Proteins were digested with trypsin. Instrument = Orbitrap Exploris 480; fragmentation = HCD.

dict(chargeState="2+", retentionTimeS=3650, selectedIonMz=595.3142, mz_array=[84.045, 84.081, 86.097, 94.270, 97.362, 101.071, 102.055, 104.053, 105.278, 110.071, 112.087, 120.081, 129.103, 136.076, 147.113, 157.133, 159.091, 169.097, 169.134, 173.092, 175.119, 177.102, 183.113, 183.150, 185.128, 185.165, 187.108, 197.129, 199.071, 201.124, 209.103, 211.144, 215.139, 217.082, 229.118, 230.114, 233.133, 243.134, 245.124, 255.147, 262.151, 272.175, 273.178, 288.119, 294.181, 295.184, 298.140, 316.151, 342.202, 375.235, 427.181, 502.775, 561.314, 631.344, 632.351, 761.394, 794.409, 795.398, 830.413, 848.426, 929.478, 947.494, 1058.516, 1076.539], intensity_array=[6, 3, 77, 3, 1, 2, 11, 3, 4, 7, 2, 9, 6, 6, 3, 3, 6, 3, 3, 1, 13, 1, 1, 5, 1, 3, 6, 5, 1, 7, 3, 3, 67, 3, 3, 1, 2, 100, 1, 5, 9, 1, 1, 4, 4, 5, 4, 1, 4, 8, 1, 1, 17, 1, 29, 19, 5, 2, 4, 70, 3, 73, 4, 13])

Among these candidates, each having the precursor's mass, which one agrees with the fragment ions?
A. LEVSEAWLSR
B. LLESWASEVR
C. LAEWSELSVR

Candidate A: LEVSEAWLSR.

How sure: 99%
Ion assignments: 84.05 = immonium E-18, 86.10 = immonium L/I, 102.06 = immonium E, 112.09 = immonium R-17, 159.09 = immonium W, 169.10 = int(VS-18), 175.12 = y1, 183.11 = int(LS-18), 187.11 = int(VS), 199.07 = int(SE-18), 201.12 = int(LS), 215.14 = a2, 217.08 = int(SE), 229.12 = int(EV), 243.13 = b2, 245.12 = y2-17, 262.15 = y2, 288.12 = int(SEA), 298.14 = int(EVS-18), 316.15 = int(EVS), 342.20 = b3, 375.24 = y3, 561.31 = y4, 632.35 = y5, 761.39 = y6, 830.41 = y7-18, 848.43 = y7, 929.48 = y8-18, 947.49 = y8, 1076.54 = y9